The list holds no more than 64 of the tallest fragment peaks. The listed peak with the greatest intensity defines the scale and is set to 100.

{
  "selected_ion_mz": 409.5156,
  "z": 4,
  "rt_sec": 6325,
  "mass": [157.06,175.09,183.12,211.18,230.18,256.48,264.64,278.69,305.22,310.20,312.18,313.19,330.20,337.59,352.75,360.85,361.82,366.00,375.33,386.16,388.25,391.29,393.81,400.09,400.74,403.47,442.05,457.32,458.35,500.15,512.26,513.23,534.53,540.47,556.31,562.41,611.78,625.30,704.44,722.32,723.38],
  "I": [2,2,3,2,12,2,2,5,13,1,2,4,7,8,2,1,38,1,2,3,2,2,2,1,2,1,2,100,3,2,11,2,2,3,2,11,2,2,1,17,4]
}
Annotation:
175.09 y1
512.26 y4
625.30 y5
313.19 y5(2+)
722.32 y6
361.82 y6(2+)
540.47 y7(2+)
556.31 b3
562.41 b6(2+)
352.75 y6-H2O(2+)
457.32 b2 or b4(2+)
513.23 y4+i
723.38 y6+i
Possible sequences:
- (tmt)-LNVK(tmt)PLVTHR: 99%
Molecular formula: C69[13C]8H133N19[15N]2O17
Theoretical neutral mass: 1634.0397 Da
Precursor mass error: -3.9 ppm
Intensity explained: 70%
Bonds covered: 5 of 9
Organism: Rattus norvegicus
Observed mass: 1634.033 Da
Peptide ends: one end was not made by the enzyme

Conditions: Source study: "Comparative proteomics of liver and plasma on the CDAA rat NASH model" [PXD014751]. organism=Rattus norvegicus. Conditions of this sample: strain: Han Wistar (RjHan:WI); time: 12 weeks on diet; diet: CDAA and CSAA animals mixed in one TMT plex. The peptides result from digestion with trypsin. The instrument was Orbitrap Fusion Lumos, and the fragmentation method was CID. Expect fragment mass errors of up to 0.5 m/z.